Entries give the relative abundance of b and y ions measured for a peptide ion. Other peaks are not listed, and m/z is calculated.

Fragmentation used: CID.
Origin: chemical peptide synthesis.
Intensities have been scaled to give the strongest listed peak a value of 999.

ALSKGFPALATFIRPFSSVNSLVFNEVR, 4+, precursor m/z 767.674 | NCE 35
m/z 274.187 intensidad 90 "y(2)+"
m/z 382.208 intensidad 40 "y(6)++"
m/z 400.255 intensidad 10 "b(4)+"
m/z 403.230 intensidad 40 "y(3)+"
m/z 438.751 intensidad 20 "y(7)++"
m/z 443.263 intensidad 30 "b(9)++"
m/z 457.277 intensidad 10 "b(5)+"
m/z 478.782 intensidad 50 "b(10)++"
m/z 482.267 intensidad 30 "y(8)++"
m/z 517.273 intensidad 190 "y(4)+"
m/z 524.308 intensidad 10 "b(15)+++"
m/z 529.306 intensidad 50 "b(11)++"
m/z 539.288 intensidad 40 "y(9)++"
m/z 584.313 intensidad 20 "y(15)+++"
m/z 588.822 intensidad 30 "y(10)++"
m/z 602.840 intensidad 50 "b(12)++"
m/z 604.345 intensidad 30 "b(6)+"
m/z 622.007 intensidad 20 "y(16)+++"
m/z 631.352 intensidad 20 "b(18)+++"
m/z 632.338 intensidad 50 "y(11)++"
m/z 659.382 intensidad 150 "b(13)++"
m/z 664.341 intensidad 999 "y(5)+"
m/z 675.854 intensidad 30 "y(12)++"
m/z 701.398 intensidad 50 "b(7)+"
m/z 702.390 intensidad 100 "b(20)+++"
m/z 704.713 intensidad 30 "y(18)+++"
m/z 728.392 intensidad 40 "y(19)+++"
m/z 731.400 intensidad 719 "b(21)+++"
m/z 737.432 intensidad 649 "b(14)++"
m/z 749.388 intensidad 110 "y(13)++"
m/z 763.410 intensidad 80 "y(6)+"
m/z 772.435 intensidad 10 "b(8)+"
m/z 785.959 intensidad 20 "b(15)++"
m/z 789.766 intensidad 30 "y(21)+++"
m/z 797.915 intensidad 40 "y(14)++"
m/z 802.118 intensidad 589 "b(23)+++"
m/z 822.116 intensidad 20 "y(22)+++"
m/z 859.493 intensidad 180 "b(16)++"
m/z 871.139 intensidad 50 "y(23)+++"
m/z 875.965 intensidad 40 "y(15)++"
m/z 876.494 intensidad 150 "y(7)+"
m/z 885.519 intensidad 50 "b(9)+"
m/z 889.155 intensidad 20 "b(25)+++"
m/z 890.146 intensidad 30 "y(24)+++"
m/z 903.009 intensidad 80 "b(17)++"
m/z 932.507 intensidad 430 "y(16)++"
m/z 932.845 intensidad 150 "y(25)+++"
m/z 946.525 intensidad 190 "b(18)++"
m/z 956.556 intensidad 80 "b(10)+"
m/z 961.855 intensidad 80 "y(26)+++"
m/z 963.526 intensidad 80 "y(8)+"
m/z 965.192 intensidad 100 "b(27)+++"
m/z 996.059 intensidad 360 "b(19)++"
m/z 999.550 intensidad 10 "y(27)+++"
m/z 1006.042 intensidad 40 "y(17)++"
m/z 1053.081 intensidad 150 "b(20)++"
m/z 1057.604 intensidad 60 "b(11)+"
m/z 1077.569 intensidad 100 "y(9)+"
m/z 1092.084 intensidad 20 "y(19)++"
m/z 1096.597 intensidad 200 "b(21)++"
m/z 1153.139 intensidad 160 "b(22)++"
m/z 1202.673 intensidad 90 "b(23)++"
m/z 1204.672 intensidad 10 "b(12)+"

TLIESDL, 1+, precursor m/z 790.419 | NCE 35
m/z 247.129 intensidad 30 "y(2)+"
m/z 328.223 intensidad 120 "b(3)+"
m/z 334.161 intensidad 50 "y(3)+"
m/z 457.266 intensidad 350 "b(4)+"
m/z 463.203 intensidad 210 "y(4)+"
m/z 544.298 intensidad 220 "b(5)+"
m/z 576.288 intensidad 380 "y(5)+"
m/z 659.325 intensidad 999 "b(6)+"

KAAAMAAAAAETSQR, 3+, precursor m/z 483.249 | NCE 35
m/z 175.119 intensidad 140 "y(1)+"
m/z 200.139 intensidad 80 "b(2)+"
m/z 237.131 intensidad 30 "b(5)++"
m/z 246.132 intensidad 60 "y(4)++"
m/z 271.176 intensidad 80 "b(3)+"
m/z 272.649 intensidad 50 "b(6)++"
m/z 303.178 intensidad 260 "y(2)+"
m/z 308.168 intensidad 60 "b(7)++"
m/z 310.654 intensidad 120 "y(5)++"
m/z 342.214 intensidad 90 "b(4)+"
m/z 343.686 intensidad 330 "b(8)++"
m/z 346.172 intensidad 250 "y(6)++"
m/z 379.205 intensidad 679 "b(9)++"
m/z 381.691 intensidad 160 "y(7)++"
m/z 390.210 intensidad 779 "y(3)+"
m/z 414.723 intensidad 979 "b(10)++"
m/z 417.209 intensidad 170 "y(8)++"
m/z 452.728 intensidad 50 "y(9)++"
m/z 473.254 intensidad 130 "b(5)+"
m/z 488.246 intensidad 40 "y(10)++"
m/z 491.257 intensidad 999 "y(4)+"
m/z 529.769 intensidad 450 "b(12)++"
m/z 544.291 intensidad 180 "b(6)+"
m/z 553.767 intensidad 70 "y(11)++"
m/z 573.285 intensidad 170 "b(13)++"
m/z 589.285 intensidad 40 "y(12)++"
m/z 615.328 intensidad 420 "b(7)+"
m/z 620.300 intensidad 909 "y(5)+"
m/z 624.804 intensidad 50 "y(13)++"
m/z 637.314 intensidad 420 "b(14)++"
m/z 660.322 intensidad 20 "y(14)++"
m/z 686.365 intensidad 529 "b(8)+"
m/z 691.337 intensidad 559 "y(6)+"
m/z 757.403 intensidad 529 "b(9)+"
m/z 762.374 intensidad 140 "y(7)+"
m/z 828.440 intensidad 160 "b(10)+"
m/z 833.411 intensidad 30 "y(8)+"
m/z 957.482 intensidad 40 "b(11)+"

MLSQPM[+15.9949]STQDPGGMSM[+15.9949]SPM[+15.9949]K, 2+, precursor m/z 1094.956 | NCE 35
m/z 391.201 intensidad 30 "y(3)+"
m/z 460.222 intensidad 30 "b(4)+"
m/z 478.233 intensidad 40 "y(4)+"
m/z 704.311 intensidad 30 "b(6)+"
m/z 712.300 intensidad 50 "y(6)+"
m/z 791.343 intensidad 20 "b(7)+"
m/z 843.341 intensidad 20 "y(7)+"
m/z 865.349 intensidad 659 "y(16)++"
m/z 892.390 intensidad 50 "b(8)+"
m/z 900.362 intensidad 50 "y(8)+"
m/z 929.378 intensidad 50 "y(17)++"
m/z 957.384 intensidad 20 "y(9)+"
m/z 972.894 intensidad 140 "y(18)++"
m/z 1020.449 intensidad 80 "b(9)+"
m/z 1029.436 intensidad 20 "y(19)++"
m/z 1054.437 intensidad 999 "y(10)+"
m/z 1135.476 intensidad 420 "b(10)+"
m/z 1169.464 intensidad 180 "y(11)+"
m/z 1289.550 intensidad 20 "b(12)+"
m/z 1297.522 intensidad 60 "y(12)+"
m/z 1346.572 intensidad 10 "b(13)+"
m/z 1398.570 intensidad 60 "y(13)+"
m/z 1477.612 intensidad 40 "b(14)+"
m/z 1485.602 intensidad 100 "y(14)+"
m/z 1632.637 intensidad 10 "y(15)+"
m/z 1711.679 intensidad 40 "b(16)+"
m/z 1729.690 intensidad 180 "y(16)+"
m/z 1798.711 intensidad 50 "b(17)+"

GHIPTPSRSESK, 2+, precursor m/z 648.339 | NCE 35
m/z 195.088 intensidad 150 "b(2)+"
m/z 234.145 intensidad 30 "y(2)+"
m/z 308.172 intensidad 470 "b(3)+"
m/z 494.757 intensidad 20 "y(9)++"
m/z 506.272 intensidad 20 "b(5)+"
m/z 531.770 intensidad 10 "b(10)++"
m/z 551.299 intensidad 130 "y(10)++"
m/z 575.286 intensidad 10 "b(11)++"
m/z 603.325 intensidad 10 "b(6)+"
m/z 619.828 intensidad 10 "y(11)++"
m/z 790.405 intensidad 50 "y(7)+"
m/z 891.453 intensidad 20 "y(8)+"
m/z 988.506 intensidad 999 "y(9)+"
m/z 1062.533 intensidad 100 "b(10)+"
m/z 1101.590 intensidad 60 "y(10)+"

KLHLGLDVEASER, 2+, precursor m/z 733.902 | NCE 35
m/z 242.186 intensidad 20 "b(2)+"
m/z 345.674 intensidad 10 "y(6)++"
m/z 379.245 intensidad 70 "b(3)+"
m/z 391.194 intensidad 30 "y(3)+"
m/z 462.231 intensidad 130 "y(4)+"
m/z 488.241 intensidad 20 "y(9)++"
m/z 492.329 intensidad 160 "b(4)+"
m/z 503.290 intensidad 10 "b(9)++"
m/z 544.783 intensidad 30 "y(10)++"
m/z 549.351 intensidad 50 "b(5)+"
m/z 591.273 intensidad 80 "y(5)+"
m/z 613.312 intensidad 909 "y(11)++"
m/z 646.846 intensidad 20 "b(12)++"
m/z 662.435 intensidad 110 "b(6)+"
m/z 669.854 intensidad 280 "y(12)++"
m/z 690.342 intensidad 400 "y(6)+"
m/z 777.462 intensidad 170 "b(7)+"
m/z 805.369 intensidad 240 "y(7)+"
m/z 876.530 intensidad 50 "b(8)+"
m/z 918.453 intensidad 120 "y(8)+"
m/z 975.474 intensidad 999 "y(9)+"
m/z 1005.573 intensidad 110 "b(9)+"
m/z 1076.610 intensidad 30 "b(10)+"
m/z 1088.558 intensidad 500 "y(10)+"
m/z 1163.642 intensidad 10 "b(11)+"
m/z 1225.617 intensidad 100 "y(11)+"
m/z 1292.684 intensidad 60 "b(12)+"
m/z 1338.701 intensidad 20 "y(12)+"

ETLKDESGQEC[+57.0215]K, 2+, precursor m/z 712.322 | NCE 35
m/z 307.143 intensidad 145 "y(2)+"
m/z 344.182 intensidad 16 "b(3)+"
m/z 402.193 intensidad 16 "b(7)++"
m/z 436.186 intensidad 48 "y(3)+"
m/z 472.277 intensidad 64 "b(4)+"
m/z 540.735 intensidad 145 "y(9)++"
m/z 587.304 intensidad 258 "b(5)+"
m/z 597.277 intensidad 129 "y(10)++"
m/z 621.266 intensidad 81 "y(5)+"
m/z 639.269 intensidad 32 "b(11)++"
m/z 647.801 intensidad 97 "y(11)++"
m/z 708.298 intensidad 16 "y(6)+"
m/z 837.341 intensidad 644 "y(7)+"
m/z 952.368 intensidad 999 "y(8)+"
m/z 1080.463 intensidad 81 "y(9)+"
m/z 1117.501 intensidad 81 "b(10)+"
m/z 1193.547 intensidad 16 "y(10)+"
m/z 1277.531 intensidad 32 "b(11)+"

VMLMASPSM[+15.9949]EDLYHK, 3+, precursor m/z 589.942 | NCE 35
m/z 231.116 intensidad 70 "b(2)+"
m/z 344.200 intensidad 40 "b(3)+"
m/z 447.235 intensidad 10 "y(3)+"
m/z 475.241 intensidad 20 "b(4)+"
m/z 546.278 intensidad 30 "b(5)+"
m/z 568.258 intensidad 40 "y(9)++"
m/z 611.774 intensidad 60 "y(10)++"
m/z 647.293 intensidad 180 "y(11)++"
m/z 712.813 intensidad 270 "y(12)++"
m/z 769.355 intensidad 999 "y(13)++"
m/z 834.875 intensidad 50 "y(14)++"

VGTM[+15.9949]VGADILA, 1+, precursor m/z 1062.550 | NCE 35
m/z 405.180 intensidad 20 "b(4)+"
m/z 504.249 intensidad 50 "b(5)+"
m/z 561.270 intensidad 20 "b(6)+"
m/z 632.307 intensidad 60 "b(7)+"
m/z 658.377 intensidad 50 "y(7)+"
m/z 747.334 intensidad 180 "b(8)+"
m/z 805.412 intensidad 20 "y(8)+"
m/z 860.418 intensidad 559 "b(9)+"
m/z 906.460 intensidad 30 "y(9)+"
m/z 973.502 intensidad 999 "b(10)+"